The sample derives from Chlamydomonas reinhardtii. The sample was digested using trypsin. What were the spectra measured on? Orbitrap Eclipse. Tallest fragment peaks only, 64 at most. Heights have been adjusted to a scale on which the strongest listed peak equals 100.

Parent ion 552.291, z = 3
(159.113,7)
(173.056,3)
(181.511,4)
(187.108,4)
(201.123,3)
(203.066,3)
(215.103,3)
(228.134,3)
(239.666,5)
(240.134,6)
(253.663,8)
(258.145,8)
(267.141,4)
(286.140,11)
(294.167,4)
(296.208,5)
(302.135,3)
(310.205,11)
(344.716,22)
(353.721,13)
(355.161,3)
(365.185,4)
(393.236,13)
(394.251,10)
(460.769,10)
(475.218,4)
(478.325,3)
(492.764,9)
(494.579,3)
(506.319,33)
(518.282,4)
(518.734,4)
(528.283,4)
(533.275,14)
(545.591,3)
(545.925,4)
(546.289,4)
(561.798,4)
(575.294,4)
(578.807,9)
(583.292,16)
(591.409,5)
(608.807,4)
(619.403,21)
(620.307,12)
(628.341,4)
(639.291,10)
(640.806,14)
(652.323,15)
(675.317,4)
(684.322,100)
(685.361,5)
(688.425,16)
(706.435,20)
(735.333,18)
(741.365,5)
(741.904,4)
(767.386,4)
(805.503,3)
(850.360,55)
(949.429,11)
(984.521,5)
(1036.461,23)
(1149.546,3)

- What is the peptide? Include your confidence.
  * RHVLISVDDSPASMK 99%

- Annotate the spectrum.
  159.113	int(SV-CO)
187.108	int(SV)
201.123	int(IS)
203.066	int(DS)
215.103	int(VD)
253.663	b_4^2
267.141	y_5^2
294.167	b_2
302.135	int(SVD)
310.205	b_5^2
344.716	b_6-H2O^2
353.721	b_6^2
365.185	y_3
393.236	b_3
394.251	b_7-H2O^2
460.769	b_8^2
475.218	y_9^2
478.325	a_4
506.319	b_4
518.282	b_9^2
518.734	y_10^2
533.275	y_5
546.289	precursor-H2O^3
561.798	b_10^2
591.409	a_5
619.403	b_5
620.307	y_6
688.425	b_6-H2O
706.435	b_6
735.333	y_7
741.365	y_14-NH3^2
805.503	b_7
850.360	y_8
949.429	y_9
1036.461	y_10
1149.546	y_11

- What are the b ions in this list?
  b2, b3, b4, b5, b6, b7, b8, b9 and b10.

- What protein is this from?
  UspA domain-containing protein (CHLRE_12g542350v5, A8IXZ2), residues 7 to 21.

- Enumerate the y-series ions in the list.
  y3, y5, y6, y7, y8, y9, y10 and y11.